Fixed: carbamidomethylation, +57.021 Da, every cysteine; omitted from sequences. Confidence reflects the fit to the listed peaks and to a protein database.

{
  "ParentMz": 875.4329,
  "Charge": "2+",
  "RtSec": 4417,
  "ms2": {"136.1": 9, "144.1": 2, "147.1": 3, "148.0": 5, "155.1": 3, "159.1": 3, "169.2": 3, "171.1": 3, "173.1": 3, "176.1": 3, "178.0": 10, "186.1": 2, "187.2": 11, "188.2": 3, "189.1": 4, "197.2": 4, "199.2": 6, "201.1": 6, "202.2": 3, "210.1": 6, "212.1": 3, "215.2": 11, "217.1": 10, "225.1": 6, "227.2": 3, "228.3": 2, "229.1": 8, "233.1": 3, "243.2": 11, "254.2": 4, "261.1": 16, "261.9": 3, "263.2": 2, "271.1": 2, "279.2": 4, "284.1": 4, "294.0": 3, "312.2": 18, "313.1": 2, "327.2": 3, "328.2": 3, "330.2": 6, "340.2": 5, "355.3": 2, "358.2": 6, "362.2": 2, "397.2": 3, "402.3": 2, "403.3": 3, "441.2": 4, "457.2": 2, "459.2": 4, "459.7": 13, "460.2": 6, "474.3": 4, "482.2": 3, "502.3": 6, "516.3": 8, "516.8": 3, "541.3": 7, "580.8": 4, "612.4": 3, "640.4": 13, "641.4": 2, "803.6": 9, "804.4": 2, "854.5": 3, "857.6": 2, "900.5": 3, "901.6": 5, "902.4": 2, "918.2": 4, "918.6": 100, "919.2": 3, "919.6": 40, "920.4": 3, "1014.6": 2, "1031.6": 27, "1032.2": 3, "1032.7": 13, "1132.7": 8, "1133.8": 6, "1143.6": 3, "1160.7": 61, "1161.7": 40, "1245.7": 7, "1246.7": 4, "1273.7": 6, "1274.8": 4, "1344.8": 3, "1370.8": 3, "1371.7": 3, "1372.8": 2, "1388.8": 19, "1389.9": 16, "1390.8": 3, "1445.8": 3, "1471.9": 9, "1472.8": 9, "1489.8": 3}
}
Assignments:
imm Y	136.1
y2-H2O	243.2
b2	254.2
y2	261.1
b3	355.3
y3	362.2
b8++	459.7
b9++	516.3
b5	541.3
a6	612.4
b6	640.4
b6 13C	641.4
b7	803.6
b8-H2O	900.5
b8-NH3	901.6
b8	918.6
b9-NH3	1014.6
b9	1031.6
a10	1132.7
b10-NH3	1143.6
b10	1160.7
b10 13C	1161.7
a11	1245.7
b11	1273.7
b11 13C	1274.8
b12-H2O	1370.8
b12-NH3	1371.7
b12-NH3 13C	1372.8
b12	1388.8
b12 13C	1389.9
b13-H2O	1471.9
b13	1489.8
Peptide candidates:
#1 RPTGEVYDIEIDTLE (prob. 99%)
Formula: C76H120N18O29
Monoisotopic mass: 1748.8469 Da
Precursor mass error: +2.5 ppm
Backbone bonds with an ion: 11 of 14
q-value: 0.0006
Precursor neutral mass: 1748.851 Da
Termini: one end was not made by the enzyme

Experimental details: Cleavage enzyme: trypsin. Fragmentation: HCD. MS2 resolution: low (0.5 m/z tolerance).